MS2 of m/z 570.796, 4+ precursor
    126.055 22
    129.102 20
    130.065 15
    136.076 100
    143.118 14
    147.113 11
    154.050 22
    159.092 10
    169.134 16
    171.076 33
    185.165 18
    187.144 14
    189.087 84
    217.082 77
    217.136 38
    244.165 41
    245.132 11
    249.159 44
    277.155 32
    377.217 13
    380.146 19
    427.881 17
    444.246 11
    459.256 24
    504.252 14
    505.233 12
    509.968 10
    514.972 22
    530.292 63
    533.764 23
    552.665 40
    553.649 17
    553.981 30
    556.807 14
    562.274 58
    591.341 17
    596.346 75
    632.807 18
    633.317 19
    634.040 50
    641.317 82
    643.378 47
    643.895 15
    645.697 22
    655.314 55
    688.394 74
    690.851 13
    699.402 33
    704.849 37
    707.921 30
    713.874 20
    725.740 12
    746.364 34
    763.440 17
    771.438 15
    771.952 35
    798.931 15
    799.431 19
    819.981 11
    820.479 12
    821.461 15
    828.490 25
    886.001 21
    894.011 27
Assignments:
m/z 129.102: y1-H2O
m/z 147.113: y1
m/z 159.092: imm(W)
m/z 244.165: y2
m/z 377.217: y7-H2O^2
m/z 459.256: y4
m/z 530.292: y5
m/z 533.764: b9^2
m/z 562.274: b10^2
m/z 643.378: y6
m/z 655.314: b11^2
m/z 704.849: b12^2
m/z 746.364: b13-H2O^2
m/z 771.438: y7
Assignment: LRGTLC(cam)GH(cam)NGWVTQIATNPK
Probability correct: 0.50
Next best: (cam)-LRGTLC(cam)GHNGWVTQIATNPK 0.05; something unlisted 0.45
Neutral mass: 2279.155 Da

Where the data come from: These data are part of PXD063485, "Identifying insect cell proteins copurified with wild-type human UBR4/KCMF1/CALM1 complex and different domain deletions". The biological material was derived from Trichoplusia ni. Conditions of this sample: strain: High Five cells; material: purified recombinant human UBR4/KCMF1/CALM1 complex with copurified insect proteins; extract: HisTrap affinity and size-exclusion purification. Peptides were generated by digestion with trypsin. These are HCD spectra acquired on Orbitrap Exploris 480.